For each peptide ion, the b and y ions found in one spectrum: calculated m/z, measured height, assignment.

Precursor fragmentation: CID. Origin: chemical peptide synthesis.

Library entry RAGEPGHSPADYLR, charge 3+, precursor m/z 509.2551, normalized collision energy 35
175.119 2 y1
283.650 1 y4²⁺
353.175 40 b7²⁺
367.695 18 y6²⁺
396.691 100 b8²⁺
411.211 9 y7²⁺
414.210 33 b4
445.217 1 b9²⁺
451.266 19 y3
479.741 8 y8²⁺
480.736 4 b10²⁺
538.249 22 b11²⁺
556.778 31 y10²⁺
566.293 3 y4
568.284 20 b6
619.781 2 b12²⁺
637.330 4 y5
649.810 8 y12²⁺
676.323 3 b13²⁺
685.328 1 y13²⁺
705.343 6 b7
734.383 72 y6
792.375 8 b8
821.415 26 y7

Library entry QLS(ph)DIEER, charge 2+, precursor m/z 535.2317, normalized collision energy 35
175.119 14 y1
242.150 6 b2
304.162 54 y2
409.148 29 b3
414.660 4 y6²⁺
433.204 100 y3
471.202 7 y7²⁺
524.175 5 b4
546.288 28 y4
637.259 3 b5
661.315 10 y5
766.302 3 b6
828.313 20 y6
895.344 2 b7
941.398 2 y7

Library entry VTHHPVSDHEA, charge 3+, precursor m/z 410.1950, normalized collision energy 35
169.595 3 b3²⁺
201.123 24 b2
219.098 3 y2
238.124 2 b4²⁺
286.651 1 b5²⁺
336.185 13 b6²⁺
338.182 5 b3
356.156 5 y3
377.672 79 y7²⁺
379.701 2 b7²⁺
437.214 6 b8²⁺
446.201 11 y8²⁺
471.183 8 y4
475.241 27 b4
505.744 49 b9²⁺
514.731 100 y9²⁺
558.215 27 y5
565.255 93 y10²⁺
570.265 22 b10²⁺
657.284 2 y6
754.337 18 y7
873.421 3 b8
891.396 4 y8

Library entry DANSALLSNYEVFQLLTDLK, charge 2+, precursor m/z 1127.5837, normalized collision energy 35
375.224 6 y3
388.146 5 b4
459.183 4 b5
476.271 20 y4
572.267 15 b6
589.356 23 y5
603.342 7 y10²⁺
684.874 17 y11²⁺
685.352 27 b7
702.440 28 y6
741.896 6 y12²⁺
772.384 13 b8
785.412 7 y13²⁺
830.498 27 y7
841.954 11 y14²⁺
886.427 15 b9
898.496 12 y15²⁺
934.014 19 y16²⁺
977.567 67 y8
1034.552 20 y18²⁺
1049.490 26 b10
1070.070 20 y19²⁺
1076.635 41 y9
1178.532 11 b11
1205.678 27 y10
1277.601 25 b12
1368.741 40 y11
1424.669 16 b13
1482.784 49 y12
1552.728 17 b14
1569.816 100 y13
1665.812 27 b15
1682.900 29 y14
1778.896 14 b16
1795.984 17 y15
1867.021 4 y16
1879.944 4 b17
1954.053 2 y17
1994.971 4 b18

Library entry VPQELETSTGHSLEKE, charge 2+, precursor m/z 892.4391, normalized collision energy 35
276.155 7 y2
405.198 5 y3
450.725 3 y8²⁺
454.230 9 b4
494.241 1 y9²⁺
518.282 7 y4
567.314 9 b5
590.286 3 b11²⁺
605.314 21 y5
609.286 3 y11²⁺
633.802 3 b12²⁺
665.828 4 y12²⁺
690.344 5 b13²⁺
696.356 23 b6
730.349 3 y13²⁺
742.373 12 y6
754.865 21 b14²⁺
794.378 16 y14²⁺
797.404 8 b7
799.394 27 y7
818.912 87 b15²⁺
842.905 100 y15²⁺
884.436 15 b8
900.442 8 y8
985.484 3 b9
987.474 23 y9
1042.505 3 b10
1088.522 48 y10
1179.564 20 b11
1217.564 35 y11
1266.596 11 b12
1330.649 19 y12
1379.680 11 b13
1459.691 11 y13
1508.723 21 b14
1587.750 5 y14

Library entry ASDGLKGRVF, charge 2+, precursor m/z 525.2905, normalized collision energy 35
159.076 1 b2
166.086 2 y1
265.155 2 y2
274.103 1 b3
303.690 9 y5²⁺
315.166 2 b7²⁺
331.125 7 b4
360.232 4 y6²⁺
388.742 100 y7²⁺
393.217 39 b8²⁺
421.256 4 y3
442.751 21 b9²⁺
444.209 9 b5
446.256 41 y8²⁺
478.277 77 y4
489.772 23 y9²⁺
572.304 3 b6
606.372 70 y5
629.325 1 b7
719.456 8 y6
776.478 14 y7
785.426 3 b8
884.495 1 b9
891.505 7 y8

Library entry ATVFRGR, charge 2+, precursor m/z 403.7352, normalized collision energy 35
173.092 58 b2
175.119 100 y1
232.140 45 y2
268.159 23 y4²⁺
272.160 23 b3
288.169 19 b5²⁺
316.679 39 b6²⁺
317.693 71 y5²⁺
368.217 94 y6²⁺
388.242 39 y3
419.229 6 b4
535.310 42 y4
575.330 29 b5
632.352 35 b6
634.378 23 y5

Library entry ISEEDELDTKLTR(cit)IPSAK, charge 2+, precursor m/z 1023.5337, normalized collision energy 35
305.182 3 y3
402.235 100 y4
459.209 3 b4
515.319 84 y5
558.343 3 y10²⁺
574.235 9 b5
672.404 8 y6
687.835 2 b12²⁺
703.278 11 b6
736.920 8 y13²⁺
766.378 3 b13²⁺
773.452 19 y7
794.433 13 y14²⁺
816.362 10 b7
858.954 7 y15²⁺
886.536 20 y8
914.962 6 b16²⁺
923.476 5 y16²⁺
931.389 44 b8
950.481 2 b17²⁺
966.992 3 y17²⁺
1032.437 6 b9
1115.678 43 y10
1160.532 16 b10
1230.705 19 y11
1273.616 19 b11
1343.789 9 y12
1374.663 13 b12
1472.832 7 y13
1531.749 7 b13
1587.859 2 y14
1644.833 37 b14

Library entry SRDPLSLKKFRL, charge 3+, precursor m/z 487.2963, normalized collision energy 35
228.614 1 b4²⁺
244.140 3 b2
282.187 4 y4²⁺
288.203 1 y2
328.672 3 b6²⁺
346.234 11 y5²⁺
359.167 59 b3
402.776 7 y6²⁺
435.271 24 y3
446.292 12 y7²⁺
456.220 7 b4
502.834 1 y8²⁺
513.309 5 b9²⁺
551.361 67 y9²⁺
563.366 53 y4
569.304 9 b5
586.843 4 b10²⁺
608.874 22 y10²⁺
656.336 14 b6
664.893 100 b11²⁺
686.925 3 y11²⁺
691.461 16 y5
769.420 24 b7
804.545 3 y6
891.577 5 y7
897.515 7 b8

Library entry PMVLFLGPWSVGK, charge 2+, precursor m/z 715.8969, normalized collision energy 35
229.101 11 b2
303.203 2 y3
328.169 22 b3
390.235 5 y4
441.253 15 b4
552.316 1 y10²⁺
576.314 2 y5
588.321 31 b5
601.850 7 y11²⁺
667.370 1 y12²⁺
673.367 36 y6
701.405 56 b6
730.388 100 y7
758.427 12 b7
843.472 47 y8
855.480 2 b8
990.541 52 y9
1041.559 7 b9
1103.625 30 y10
1128.591 3 b10
1202.693 20 y11
1227.659 4 b11
1284.681 1 b12
1333.734 2 y12